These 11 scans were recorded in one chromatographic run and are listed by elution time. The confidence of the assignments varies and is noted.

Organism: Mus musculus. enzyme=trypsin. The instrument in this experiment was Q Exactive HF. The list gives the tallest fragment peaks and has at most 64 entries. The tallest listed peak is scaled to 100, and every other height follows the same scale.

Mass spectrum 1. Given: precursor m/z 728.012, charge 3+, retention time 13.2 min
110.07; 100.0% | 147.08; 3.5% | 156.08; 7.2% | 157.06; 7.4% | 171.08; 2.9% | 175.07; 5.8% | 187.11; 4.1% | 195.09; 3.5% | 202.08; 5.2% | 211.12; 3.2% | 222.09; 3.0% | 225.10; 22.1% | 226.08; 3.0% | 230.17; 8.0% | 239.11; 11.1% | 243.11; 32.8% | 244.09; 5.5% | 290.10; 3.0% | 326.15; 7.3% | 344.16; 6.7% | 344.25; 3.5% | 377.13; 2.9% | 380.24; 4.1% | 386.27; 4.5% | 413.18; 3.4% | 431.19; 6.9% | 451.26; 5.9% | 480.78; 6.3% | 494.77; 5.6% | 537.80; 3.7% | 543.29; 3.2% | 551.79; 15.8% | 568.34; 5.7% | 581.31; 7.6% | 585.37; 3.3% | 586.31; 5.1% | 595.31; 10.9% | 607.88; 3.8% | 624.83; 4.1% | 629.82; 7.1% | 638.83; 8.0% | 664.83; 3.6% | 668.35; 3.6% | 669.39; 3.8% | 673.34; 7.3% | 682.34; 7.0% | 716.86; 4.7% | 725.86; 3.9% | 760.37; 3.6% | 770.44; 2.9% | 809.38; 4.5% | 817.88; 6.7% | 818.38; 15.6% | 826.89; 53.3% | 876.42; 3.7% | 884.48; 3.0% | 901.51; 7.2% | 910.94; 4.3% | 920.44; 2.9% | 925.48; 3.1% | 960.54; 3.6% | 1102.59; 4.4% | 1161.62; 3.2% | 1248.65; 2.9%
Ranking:
  [+229.1629]-RAQTTNSNSSSSSDVSTHS, almost certain, 99%
PTMs: a TMT 6/10/11-plex tag on the N-terminus | Neutral mass: 2181.014 Da
Fragment matches: 110.07 (imm. H) | 826.89 (b14++) | 243.11 (y2+) | 225.10 (y2-H2O+) | 551.79 (b8++) | 818.38 (b14-NH3++) | 239.11 (internal TH) | 595.31 (b9++) | 638.83 (b10++) | 230.17 (cleaved tag) | 157.06 (internal SS-H2O) | 326.15 (y3-H2O+) | 673.34 (b11-H2O++) | 901.51 (b6+) | 629.82 (b10-H2O++) | 682.34 (b11++) | 431.19 (y4+) | 817.88 (b14-H2O++) | 344.16 (y3+) | 451.26 (b6++) | 175.07 (internal SS) | 568.34 (b3-NH3+) | 494.77 (b7++) | 202.08 (internal NS) | 586.31 (b9-H2O++) | 716.86 (b12-H2O++) | 386.27 (b1+) | 1102.59 (b8+) | 910.94 (b16-H2O++) | 187.11 (internal VS) | 725.86 (b12++) | 669.39 (b4-NH3+) | 876.42 (b15++) | 760.37 (b13-H2O++) | 147.08 (internal SS-CO) | 413.18 (y4-H2O+) | 585.37 (b3+) | 543.29 (b8-NH3++) | 211.12 (internal TH-CO) | 884.48 (b6-NH3+) | 290.10 (internal SSD) | 377.13 (internal SSSD) | 770.44 (b5-NH3+)

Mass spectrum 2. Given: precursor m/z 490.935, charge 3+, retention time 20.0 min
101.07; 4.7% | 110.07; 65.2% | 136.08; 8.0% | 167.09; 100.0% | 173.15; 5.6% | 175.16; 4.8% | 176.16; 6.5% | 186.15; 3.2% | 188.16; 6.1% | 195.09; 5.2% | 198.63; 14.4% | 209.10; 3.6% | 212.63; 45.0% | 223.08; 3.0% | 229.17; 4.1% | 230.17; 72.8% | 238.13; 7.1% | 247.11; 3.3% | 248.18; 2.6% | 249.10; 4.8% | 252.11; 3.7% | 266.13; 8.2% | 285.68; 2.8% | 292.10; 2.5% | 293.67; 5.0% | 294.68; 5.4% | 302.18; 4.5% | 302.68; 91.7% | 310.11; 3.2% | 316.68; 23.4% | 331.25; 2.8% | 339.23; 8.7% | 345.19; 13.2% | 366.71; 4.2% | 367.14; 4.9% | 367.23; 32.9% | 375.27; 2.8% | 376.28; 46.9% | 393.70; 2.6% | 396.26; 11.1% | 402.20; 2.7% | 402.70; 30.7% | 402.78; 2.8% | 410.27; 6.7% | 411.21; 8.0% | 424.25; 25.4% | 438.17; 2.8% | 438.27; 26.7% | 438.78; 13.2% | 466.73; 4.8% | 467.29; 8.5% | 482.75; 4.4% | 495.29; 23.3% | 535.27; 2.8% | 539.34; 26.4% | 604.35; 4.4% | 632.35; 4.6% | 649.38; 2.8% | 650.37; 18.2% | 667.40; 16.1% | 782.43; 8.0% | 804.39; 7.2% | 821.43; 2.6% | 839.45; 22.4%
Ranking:
  [+229.1629]-GHM[+15.9949]APAGNNK[+229.1629], less likely, 35%
Neutral mass: 1469.783 Da
Fragment matches: 302.68 (y3++) | 230.17 (cleaved tag) | 110.07 (imm. H) | 376.28 (y1+) | 212.63 (b2++) | 424.25 (b2+) | 396.26 (a2+) | 604.35 (y3+) | 366.71 (y5++)

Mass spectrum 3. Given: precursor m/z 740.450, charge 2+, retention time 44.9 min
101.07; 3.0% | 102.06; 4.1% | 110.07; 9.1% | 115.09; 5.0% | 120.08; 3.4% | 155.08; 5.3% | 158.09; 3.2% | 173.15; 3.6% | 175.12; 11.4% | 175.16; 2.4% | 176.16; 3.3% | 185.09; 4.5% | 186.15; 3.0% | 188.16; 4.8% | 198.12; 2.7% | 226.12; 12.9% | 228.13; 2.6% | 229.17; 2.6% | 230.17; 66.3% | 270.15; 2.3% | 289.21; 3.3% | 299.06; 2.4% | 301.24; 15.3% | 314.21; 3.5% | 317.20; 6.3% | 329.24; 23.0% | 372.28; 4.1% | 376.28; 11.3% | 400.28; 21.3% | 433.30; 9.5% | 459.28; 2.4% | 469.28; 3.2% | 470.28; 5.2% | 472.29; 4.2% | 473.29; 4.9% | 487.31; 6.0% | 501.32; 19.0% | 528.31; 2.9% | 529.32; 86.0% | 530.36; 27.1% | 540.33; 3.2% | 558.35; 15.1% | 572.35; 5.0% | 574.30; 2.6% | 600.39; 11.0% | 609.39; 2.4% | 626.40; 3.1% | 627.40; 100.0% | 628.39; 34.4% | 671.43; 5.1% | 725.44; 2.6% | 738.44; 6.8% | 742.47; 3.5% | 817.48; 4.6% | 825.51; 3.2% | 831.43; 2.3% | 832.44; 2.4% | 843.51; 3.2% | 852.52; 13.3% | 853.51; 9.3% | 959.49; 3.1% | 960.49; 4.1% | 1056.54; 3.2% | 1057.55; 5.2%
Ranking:
  [+229.1629]-VAEVPQPPGK[+229.1629], almost certain, 99%
PTMs: a TMT 6/10/11-plex tag on the N-terminus and a TMT 6/10/11-plex tag on K10 | Neutral mass: 1478.885 Da
Fragment matches: 627.40 (y4+) | 529.32 (b3+) | 230.17 (cleaved tag) | 628.39 (b4+) | 530.36 (y3+) | 329.24 (b1+) | 400.28 (b2+) | 501.32 (a3+) | 301.24 (a1+) | 852.52 (y6+) | 226.12 (internal PQ) | 376.28 (y1+) | 600.39 (a4+) | 433.30 (y2+) | 853.51 (b6+) | 738.44 (y5-NH3+) | 155.08 (internal PG) | 372.28 (a2+) | 102.06 (imm. E) | 825.51 (a6+) | 101.07 (imm. Q) | 198.12 (internal PQ-CO) | 725.44 (b5+) | 609.39 (y4-H2O+)

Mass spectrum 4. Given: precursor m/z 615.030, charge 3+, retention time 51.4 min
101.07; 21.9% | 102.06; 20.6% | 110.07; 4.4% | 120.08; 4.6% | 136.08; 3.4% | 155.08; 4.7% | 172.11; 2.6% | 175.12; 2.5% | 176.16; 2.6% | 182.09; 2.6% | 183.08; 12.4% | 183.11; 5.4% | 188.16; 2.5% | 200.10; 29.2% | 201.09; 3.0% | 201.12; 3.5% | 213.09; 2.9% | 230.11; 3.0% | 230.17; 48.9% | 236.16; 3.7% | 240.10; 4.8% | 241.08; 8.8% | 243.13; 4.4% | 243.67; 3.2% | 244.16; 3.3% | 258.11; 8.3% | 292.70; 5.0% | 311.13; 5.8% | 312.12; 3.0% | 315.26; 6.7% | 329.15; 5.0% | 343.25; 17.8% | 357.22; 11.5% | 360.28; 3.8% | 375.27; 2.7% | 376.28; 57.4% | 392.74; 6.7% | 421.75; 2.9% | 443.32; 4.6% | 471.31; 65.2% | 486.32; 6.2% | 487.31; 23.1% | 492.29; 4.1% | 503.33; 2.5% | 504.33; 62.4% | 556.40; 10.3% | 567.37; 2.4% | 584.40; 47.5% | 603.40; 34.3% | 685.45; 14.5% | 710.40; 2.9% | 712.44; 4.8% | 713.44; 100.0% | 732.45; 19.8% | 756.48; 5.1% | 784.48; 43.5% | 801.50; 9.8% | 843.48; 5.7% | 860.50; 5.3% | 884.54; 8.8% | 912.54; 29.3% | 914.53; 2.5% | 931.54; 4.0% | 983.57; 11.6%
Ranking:
  [+229.1629]-LQLEAQAQEVQK[+229.1629], almost certain, 99%
PTMs: a TMT 6/10/11-plex tag on the N-terminus and a TMT 6/10/11-plex tag on K12 | Neutral mass: 1842.068 Da
Fragment matches: 713.44 (b4+) | 471.31 (b2+) | 504.33 (y2+) | 376.28 (y1+) | 230.17 (cleaved tag) | 584.40 (b3+) | 784.48 (b5+) | 603.40 (y3+) | 912.54 (b6+) | 200.10 (internal AQ) | 487.31 (y2-NH3+) | 101.07 (imm. Q) | 102.06 (imm. E) | 732.45 (y4+) | 343.25 (b1+) | 685.45 (a4+) | 183.08 (internal EA-H2O) | 983.57 (b7+) | 556.40 (a3+) | 884.54 (a6+) | 258.11 (internal QE) | 315.26 (a1+) | 486.32 (y2-H2O+) | 311.13 (internal EAQ-H2O) | 843.48 (y5-NH3+) | 860.50 (y5+) | 756.48 (a5+) | 329.15 (internal EAQ) | 240.10 (internal QE-H2O) | 443.32 (a2+) | 243.13 (internal LE) | 931.54 (y6+) | 244.16 (y2-NH3++) | 230.11 (internal QE-CO) | 201.09 (internal EA) | 421.75 (y5-H2O++) | 172.11 (internal AQ-CO) | 567.37 (b3-NH3+)

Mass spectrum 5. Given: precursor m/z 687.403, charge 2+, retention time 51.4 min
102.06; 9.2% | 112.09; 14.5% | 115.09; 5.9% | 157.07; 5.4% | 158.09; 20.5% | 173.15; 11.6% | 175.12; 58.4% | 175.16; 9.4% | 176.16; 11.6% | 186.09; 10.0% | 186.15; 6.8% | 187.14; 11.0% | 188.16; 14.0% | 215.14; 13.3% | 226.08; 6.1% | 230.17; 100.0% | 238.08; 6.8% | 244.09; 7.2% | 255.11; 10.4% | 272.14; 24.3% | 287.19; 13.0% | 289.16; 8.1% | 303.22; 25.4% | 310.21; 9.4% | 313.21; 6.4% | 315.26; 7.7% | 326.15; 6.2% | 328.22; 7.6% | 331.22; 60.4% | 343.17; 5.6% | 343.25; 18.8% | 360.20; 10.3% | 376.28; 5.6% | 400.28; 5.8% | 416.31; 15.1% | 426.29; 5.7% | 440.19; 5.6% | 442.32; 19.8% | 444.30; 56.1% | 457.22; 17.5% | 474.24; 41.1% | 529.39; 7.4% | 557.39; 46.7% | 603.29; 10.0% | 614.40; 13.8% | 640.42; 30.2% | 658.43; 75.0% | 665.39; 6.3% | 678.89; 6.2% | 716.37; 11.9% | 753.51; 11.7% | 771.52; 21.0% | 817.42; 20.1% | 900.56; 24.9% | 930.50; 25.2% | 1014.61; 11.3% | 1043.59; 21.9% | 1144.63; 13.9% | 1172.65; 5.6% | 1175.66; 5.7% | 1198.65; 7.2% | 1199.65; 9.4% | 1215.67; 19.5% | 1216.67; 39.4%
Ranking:
  [+229.1629]-TLLTIENANR, almost certain, 99%
PTMs: a TMT 6/10/11-plex tag on the N-terminus | Neutral mass: 1372.791 Da
Fragment matches: 230.17 (cleaved tag) | 658.43 (b4+) | 331.22 (b1+) | 175.12 (y1+) | 444.30 (b2+) | 557.39 (b3+) | 474.24 (y4+) | 640.42 (b4-H2O+) | 303.22 (a1+) | 930.50 (y8+) | 900.56 (b6+) | 272.14 (y2-NH3+) | 1043.59 (y9+) | 771.52 (b5+) | 158.09 (y1-NH3+) | 817.42 (y7+) | 457.22 (y4-NH3+) | 416.31 (a2+) | 112.09 (imm. R-NH3) | 215.14 (internal LT) | 716.37 (y6+) | 753.51 (b5-H2O+) | 1014.61 (b7+) | 187.14 (internal LT-CO) | 360.20 (y3+) | 603.29 (y5+) | 186.09 (internal NA) | 310.21 (internal LLT-H2O) | 102.06 (imm. E) | 289.16 (y2+) | 328.22 (internal LLT) | 529.39 (a3+) | 244.09 (internal EN) | 678.89 (precursor-NH3++) | 226.08 (internal EN-H2O) | 426.29 (b2-H2O+) | 343.17 (y3-NH3+)

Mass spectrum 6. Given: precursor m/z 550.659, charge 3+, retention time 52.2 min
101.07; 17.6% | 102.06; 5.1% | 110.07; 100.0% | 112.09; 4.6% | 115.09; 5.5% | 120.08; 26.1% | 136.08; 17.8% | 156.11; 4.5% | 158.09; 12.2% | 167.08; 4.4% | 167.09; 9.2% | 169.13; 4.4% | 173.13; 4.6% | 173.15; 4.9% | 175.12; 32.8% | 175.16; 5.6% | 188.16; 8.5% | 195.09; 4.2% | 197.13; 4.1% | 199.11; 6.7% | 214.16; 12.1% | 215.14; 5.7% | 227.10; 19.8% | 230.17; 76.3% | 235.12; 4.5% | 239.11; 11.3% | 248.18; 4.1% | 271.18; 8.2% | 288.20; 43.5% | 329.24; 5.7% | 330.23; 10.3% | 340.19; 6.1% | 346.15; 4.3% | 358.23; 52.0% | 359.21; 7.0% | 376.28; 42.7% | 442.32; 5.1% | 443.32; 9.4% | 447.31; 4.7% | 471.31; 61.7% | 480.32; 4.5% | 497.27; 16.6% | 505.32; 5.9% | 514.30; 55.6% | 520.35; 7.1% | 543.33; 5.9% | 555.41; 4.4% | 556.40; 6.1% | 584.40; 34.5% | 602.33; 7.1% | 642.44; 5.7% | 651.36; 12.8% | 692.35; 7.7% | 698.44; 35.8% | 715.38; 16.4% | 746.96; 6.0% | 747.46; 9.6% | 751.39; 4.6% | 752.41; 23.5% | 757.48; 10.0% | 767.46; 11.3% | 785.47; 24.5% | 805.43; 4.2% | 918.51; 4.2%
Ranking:
  [+229.1629]-QLLNSITHPEIR, almost certain, 99%
PTMs: a TMT 6/10/11-plex tag on the N-terminus | Neutral mass: 1648.955 Da
Fragment matches: 110.07 (imm. H) | 230.17 (cleaved tag) | 471.31 (b2+) | 514.30 (y4+) | 358.23 (b1+) | 288.20 (y2+) | 698.44 (b4+) | 584.40 (b3+) | 175.12 (y1+) | 785.47 (b5+) | 752.41 (y6+) | 227.10 (internal PE) | 101.07 (imm. Q) | 497.27 (y4-NH3+) | 651.36 (y5+) | 158.09 (y1-NH3+) | 239.11 (internal TH) | 767.46 (b5-H2O+) | 330.23 (a1+) | 757.48 (a5+) | 443.32 (a2+) | 271.18 (y2-NH3+) | 199.11 (internal PE-CO) | 340.19 (internal PEI) | 556.40 (a3+) | 215.14 (internal IT) | 102.06 (imm. E) | 112.09 (imm. R-NH3) | 235.12 (internal HP) | 197.13 (internal IT-H2O)

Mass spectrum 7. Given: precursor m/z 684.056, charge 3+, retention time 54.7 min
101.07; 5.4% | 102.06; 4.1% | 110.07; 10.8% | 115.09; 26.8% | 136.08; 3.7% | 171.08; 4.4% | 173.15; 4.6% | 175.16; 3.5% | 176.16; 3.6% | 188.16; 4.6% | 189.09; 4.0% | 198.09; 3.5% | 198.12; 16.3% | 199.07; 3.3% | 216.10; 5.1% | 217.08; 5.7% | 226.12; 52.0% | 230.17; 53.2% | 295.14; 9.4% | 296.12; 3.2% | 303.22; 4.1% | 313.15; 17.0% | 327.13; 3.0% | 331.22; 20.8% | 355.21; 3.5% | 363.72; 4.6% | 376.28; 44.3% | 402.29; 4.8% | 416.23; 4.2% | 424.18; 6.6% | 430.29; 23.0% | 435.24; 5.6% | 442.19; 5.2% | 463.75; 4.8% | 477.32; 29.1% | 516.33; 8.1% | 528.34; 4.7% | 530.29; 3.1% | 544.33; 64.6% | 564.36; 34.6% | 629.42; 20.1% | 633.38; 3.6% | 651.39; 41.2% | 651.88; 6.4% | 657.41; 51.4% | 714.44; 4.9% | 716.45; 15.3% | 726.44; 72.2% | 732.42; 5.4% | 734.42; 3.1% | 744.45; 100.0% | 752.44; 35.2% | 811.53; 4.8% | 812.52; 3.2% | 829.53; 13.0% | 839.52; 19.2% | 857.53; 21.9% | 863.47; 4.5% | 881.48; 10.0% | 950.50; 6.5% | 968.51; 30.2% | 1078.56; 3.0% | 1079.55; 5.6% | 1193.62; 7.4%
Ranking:
  [+229.1629]-TVNLSIPQSETSSTK[+229.1629], almost certain, 99%
PTMs: a TMT 6/10/11-plex tag on the N-terminus and a TMT 6/10/11-plex tag on K15 | Neutral mass: 2049.146 Da
Fragment matches: 744.45 (b5+) | 726.44 (b5-H2O+) | 544.33 (b3+) | 230.17 (cleaved tag) | 226.12 (internal PQ) | 657.41 (b4+) | 376.28 (y1+) | 651.39 (y4+) | 752.44 (y5+) | 564.36 (y3+) | 968.51 (y7+) | 477.32 (y2+) | 430.29 (b2+) | 857.53 (b6+) | 331.22 (b1+) | 629.42 (a4+) | 839.52 (b6-H2O+) | 313.15 (internal PQS) | 198.12 (internal PQ-CO) | 716.45 (a5+) | 829.53 (a6+) | 881.48 (y6+) | 295.14 (internal PQS-H2O) | 516.33 (a3+) | 1193.62 (y9+) | 950.50 (y7-H2O+) | 217.08 (internal SE) | 1079.55 (y8-NH3+) | 101.07 (imm. Q) | 442.19 (internal PQSE) | 216.10 (internal QS) | 402.29 (a2+) | 863.47 (y6-H2O+) | 171.08 (internal TS-H2O) | 303.22 (a1+) | 102.06 (imm. E) | 189.09 (internal TS) | 633.38 (y4-H2O+) | 198.09 (internal QS-H2O) | 199.07 (internal SE-H2O) | 734.42 (y5-H2O+) | 1078.56 (y8-H2O+)

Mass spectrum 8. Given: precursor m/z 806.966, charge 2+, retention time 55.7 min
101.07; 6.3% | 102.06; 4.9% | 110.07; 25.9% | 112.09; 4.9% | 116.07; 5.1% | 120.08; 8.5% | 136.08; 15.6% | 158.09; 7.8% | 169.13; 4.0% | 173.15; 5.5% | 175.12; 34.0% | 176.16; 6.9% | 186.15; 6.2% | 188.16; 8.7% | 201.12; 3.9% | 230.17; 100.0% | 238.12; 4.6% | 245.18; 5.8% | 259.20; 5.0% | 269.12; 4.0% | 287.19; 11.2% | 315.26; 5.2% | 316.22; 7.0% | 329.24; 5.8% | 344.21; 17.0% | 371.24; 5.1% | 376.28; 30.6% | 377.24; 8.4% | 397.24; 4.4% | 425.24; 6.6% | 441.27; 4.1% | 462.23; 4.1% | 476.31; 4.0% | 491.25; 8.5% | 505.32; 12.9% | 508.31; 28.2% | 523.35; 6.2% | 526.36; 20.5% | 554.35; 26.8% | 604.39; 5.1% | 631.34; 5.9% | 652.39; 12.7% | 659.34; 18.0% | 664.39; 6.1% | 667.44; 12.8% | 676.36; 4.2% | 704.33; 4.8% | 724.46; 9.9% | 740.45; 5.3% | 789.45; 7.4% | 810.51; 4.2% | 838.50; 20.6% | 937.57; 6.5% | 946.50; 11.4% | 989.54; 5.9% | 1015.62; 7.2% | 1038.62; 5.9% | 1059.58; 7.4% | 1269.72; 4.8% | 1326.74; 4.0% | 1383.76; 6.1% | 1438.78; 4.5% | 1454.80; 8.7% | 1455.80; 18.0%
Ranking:
  [+229.1629]-GGPILGNVTISAER, almost certain, 99%
PTMs: a TMT 6/10/11-plex tag on the N-terminus | Neutral mass: 1611.917 Da
Fragment matches: 230.17 (cleaved tag) | 175.12 (y1+) | 554.35 (b4+) | 838.50 (b7+) | 526.36 (a4+) | 659.34 (y6-NH3+) | 344.21 (b2+) | 667.44 (b5+) | 946.50 (y9+) | 287.19 (b1+) | 724.46 (b6+) | 158.09 (y1-NH3+) | 1059.58 (y10+) | 316.22 (a2+) | 937.57 (b8+) | 1038.62 (b9+) | 259.20 (a1+) | 112.09 (imm. R-NH3) | 102.06 (imm. E) | 1269.72 (y12+) | 676.36 (y6+) | 810.51 (a7+) | 462.23 (y4+) | 441.27 (b3+) | 1326.74 (y13+)

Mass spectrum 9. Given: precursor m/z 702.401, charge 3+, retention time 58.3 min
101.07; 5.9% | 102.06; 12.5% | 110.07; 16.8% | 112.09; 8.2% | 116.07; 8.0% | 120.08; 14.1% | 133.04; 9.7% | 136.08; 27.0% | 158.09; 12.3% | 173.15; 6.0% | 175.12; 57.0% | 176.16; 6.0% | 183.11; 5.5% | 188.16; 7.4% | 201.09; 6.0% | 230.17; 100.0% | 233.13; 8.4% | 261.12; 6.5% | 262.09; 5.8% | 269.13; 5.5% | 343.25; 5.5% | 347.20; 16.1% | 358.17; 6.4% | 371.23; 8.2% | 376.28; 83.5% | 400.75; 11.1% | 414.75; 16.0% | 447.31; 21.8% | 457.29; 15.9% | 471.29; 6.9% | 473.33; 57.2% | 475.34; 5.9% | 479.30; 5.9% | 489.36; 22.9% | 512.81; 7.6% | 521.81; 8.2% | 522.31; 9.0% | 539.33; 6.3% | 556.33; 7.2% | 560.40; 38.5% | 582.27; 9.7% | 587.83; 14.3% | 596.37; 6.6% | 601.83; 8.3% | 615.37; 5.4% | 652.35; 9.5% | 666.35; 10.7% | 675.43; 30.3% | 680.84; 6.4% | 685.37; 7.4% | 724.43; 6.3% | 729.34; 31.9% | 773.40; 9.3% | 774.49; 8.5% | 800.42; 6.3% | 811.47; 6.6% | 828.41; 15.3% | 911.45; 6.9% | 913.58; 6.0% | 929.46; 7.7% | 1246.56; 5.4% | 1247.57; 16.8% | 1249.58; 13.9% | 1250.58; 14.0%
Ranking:
  [+229.1629]-RQVQSLTC[+57.0215]EVDALK[+229.1629], almost certain, 99%
PTMs: a TMT 6/10/11-plex tag on the N-terminus, carbamidomethylation on C8 and a TMT 6/10/11-plex tag on K14 | Neutral mass: 2104.181 Da
Fragment matches: 230.17 (cleaved tag) | 376.28 (y1+) | 560.40 (y3+) | 675.43 (y4+) | 489.36 (y2+) | 414.75 (b5++) | 102.06 (imm. E) | 666.35 (b9++) | 133.04 (imm. C(cam)) | 773.40 (b11++) | 774.49 (y5+) | 601.83 (b8++) | 371.23 (b4++) | 521.81 (b7++) | 112.09 (imm. R-NH3) | 512.81 (b7-H2O++) | 471.29 (b6++) | 811.47 (b5-NH3+) | 596.37 (b3-NH3+) | 724.43 (b4-NH3+) | 101.07 (imm. Q)

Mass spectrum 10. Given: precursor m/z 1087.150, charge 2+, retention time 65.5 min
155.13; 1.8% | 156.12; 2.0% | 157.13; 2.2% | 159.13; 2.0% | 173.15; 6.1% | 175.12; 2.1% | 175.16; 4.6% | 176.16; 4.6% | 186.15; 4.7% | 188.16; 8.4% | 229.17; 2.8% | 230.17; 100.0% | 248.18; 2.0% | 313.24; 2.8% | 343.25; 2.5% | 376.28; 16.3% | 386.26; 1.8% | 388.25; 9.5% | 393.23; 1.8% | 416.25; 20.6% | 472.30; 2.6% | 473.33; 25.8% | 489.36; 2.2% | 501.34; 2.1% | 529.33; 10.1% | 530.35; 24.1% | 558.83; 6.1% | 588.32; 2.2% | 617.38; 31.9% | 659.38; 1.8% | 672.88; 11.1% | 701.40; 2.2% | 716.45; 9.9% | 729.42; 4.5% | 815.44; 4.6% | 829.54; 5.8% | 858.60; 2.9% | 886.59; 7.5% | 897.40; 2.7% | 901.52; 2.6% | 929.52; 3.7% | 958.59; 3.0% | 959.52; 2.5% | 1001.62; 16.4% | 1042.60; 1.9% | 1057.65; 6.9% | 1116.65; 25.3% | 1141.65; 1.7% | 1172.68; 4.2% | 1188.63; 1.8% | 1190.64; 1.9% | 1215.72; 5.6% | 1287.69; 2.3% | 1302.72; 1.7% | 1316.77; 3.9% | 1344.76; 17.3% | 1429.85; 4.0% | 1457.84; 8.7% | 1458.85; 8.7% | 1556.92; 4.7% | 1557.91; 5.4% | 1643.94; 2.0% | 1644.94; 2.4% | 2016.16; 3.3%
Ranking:
  [+229.1629]-WLK[+229.1629]DDVELVSGPK[+229.1629], almost certain, 99%
PTMs: a TMT 6/10/11-plex tag on the N-terminus, a TMT 6/10/11-plex tag on K3 and a TMT 6/10/11-plex tag on K13 | Neutral mass: 2172.285 Da
Fragment matches: 230.17 (cleaved tag) | 617.38 (y4+) | 473.33 (y2+) | 1116.65 (b5+) | 530.35 (y3+) | 416.25 (b1+) | 1344.76 (b7+) | 1001.62 (b4+) | 376.28 (y1+) | 672.88 (b7++) | 529.33 (b2+) | 716.45 (y5+) | 388.25 (a1+) | 1458.85 (b8+ M+1) | 1457.84 (b8+) | 886.59 (b3+) | 1057.65 (y8+) | 829.54 (y6+) | 1215.72 (b6+) | 1557.91 (b9+ M+1) | 1556.92 (b9+) | 729.42 (b8++) | 1172.68 (y9+) | 1429.85 (a8+) | 1316.77 (a7+) | 958.59 (y7+) | 858.60 (a3+) | 1644.94 (b10+ M+1) | 1287.69 (y10+) | 588.32 (internal K[+229.1629]DD) | 701.40 (internal LK[+229.1629]DD) | 501.34 (a2+) | 1643.94 (b10+)

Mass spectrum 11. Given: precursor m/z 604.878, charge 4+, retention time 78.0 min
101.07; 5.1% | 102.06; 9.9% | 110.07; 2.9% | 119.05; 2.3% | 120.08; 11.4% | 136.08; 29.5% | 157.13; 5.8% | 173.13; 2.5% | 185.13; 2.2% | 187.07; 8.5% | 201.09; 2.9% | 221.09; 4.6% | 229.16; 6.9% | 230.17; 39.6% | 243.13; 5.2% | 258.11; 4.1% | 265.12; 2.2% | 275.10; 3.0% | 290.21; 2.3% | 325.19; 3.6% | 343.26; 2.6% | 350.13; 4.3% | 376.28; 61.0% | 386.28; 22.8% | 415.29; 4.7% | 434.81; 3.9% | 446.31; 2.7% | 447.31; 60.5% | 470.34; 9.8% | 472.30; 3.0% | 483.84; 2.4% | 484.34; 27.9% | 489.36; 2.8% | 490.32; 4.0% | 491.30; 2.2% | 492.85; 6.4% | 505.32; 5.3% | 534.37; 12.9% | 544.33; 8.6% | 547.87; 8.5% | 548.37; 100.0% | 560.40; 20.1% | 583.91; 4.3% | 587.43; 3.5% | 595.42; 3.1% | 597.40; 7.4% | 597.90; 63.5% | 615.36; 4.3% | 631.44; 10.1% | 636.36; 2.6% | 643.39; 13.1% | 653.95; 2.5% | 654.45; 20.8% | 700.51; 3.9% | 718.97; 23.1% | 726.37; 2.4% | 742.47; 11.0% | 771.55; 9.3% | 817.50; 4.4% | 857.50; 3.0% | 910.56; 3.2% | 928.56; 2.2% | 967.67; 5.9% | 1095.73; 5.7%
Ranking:
  [+229.1629]-K[+229.1629]LAPVQVLEYGEAIAK[+229.1629], almost certain, 99%
PTMs: a TMT 6/10/11-plex tag on the N-terminus, a TMT 6/10/11-plex tag on K1 and a TMT 6/10/11-plex tag on K16 | Neutral mass: 2415.483 Da
Fragment matches: 548.37 (b6++) | 597.90 (b7++) | 376.28 (y1+) | 447.31 (y2+) | 230.17 (cleaved tag) | 136.08 (imm. Y) | 484.34 (b5++) | 718.97 (b9++) | 386.28 (b3++) | 654.45 (b8++) | 560.40 (y3+) | 742.47 (y5-H2O+) | 631.44 (y4+) | 102.06 (imm. E) | 771.55 (b3+) | 187.07 (internal GE) | 967.67 (b5+) | 157.13 (internal LA-CO) | 1095.73 (b6+) | 243.13 (internal LE) | 101.07 (imm. Q) | 221.09 (internal YG) | 817.50 (y6+) | 350.13 (internal EYG) | 258.11 (internal GEA) | 434.81 (b4++) | 700.51 (b2+) | 325.19 (internal PVQ) | 587.43 (b1+) | 201.09 (internal EA) | 185.13 (internal LA)